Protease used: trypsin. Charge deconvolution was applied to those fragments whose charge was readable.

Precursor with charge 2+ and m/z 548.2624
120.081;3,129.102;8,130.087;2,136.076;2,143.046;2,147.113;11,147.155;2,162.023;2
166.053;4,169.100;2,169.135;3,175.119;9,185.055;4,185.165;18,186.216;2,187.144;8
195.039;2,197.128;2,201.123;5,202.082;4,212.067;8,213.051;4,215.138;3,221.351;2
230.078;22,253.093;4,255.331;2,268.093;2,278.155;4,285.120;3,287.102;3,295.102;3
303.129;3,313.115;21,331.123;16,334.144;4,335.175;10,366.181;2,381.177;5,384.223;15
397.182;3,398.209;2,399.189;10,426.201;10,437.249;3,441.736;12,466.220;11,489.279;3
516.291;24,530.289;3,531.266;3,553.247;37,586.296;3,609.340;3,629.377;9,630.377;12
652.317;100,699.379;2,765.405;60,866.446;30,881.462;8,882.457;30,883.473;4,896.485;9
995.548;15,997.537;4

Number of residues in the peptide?
Its length is 10 residues.

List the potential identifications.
{"DNTIVSMGMK": 0.99}

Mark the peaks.
129.102: y1-H2O, 130.087: y1-NH3, 147.113: y1, 187.144: TI-CO internal, 197.128: TI-H2O internal, 202.082: a2, 212.067: b2-H2O, 213.051: b2-NH3, 215.138: TI internal, 230.078: b2, 278.155: y2, 303.129: a3, 313.115: b3-H2O, 331.123: b3, 335.175: y3, 426.201: b4-H2O, 466.220: y4, 553.247: y5, 652.317: y6, 765.405: y7, 866.446: y8

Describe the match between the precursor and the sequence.
The m/z should be 548.2623 in theory, so the error is +0.2 ppm.

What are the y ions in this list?
y1, y2, y3, y4, y5, y6, y7 and y8.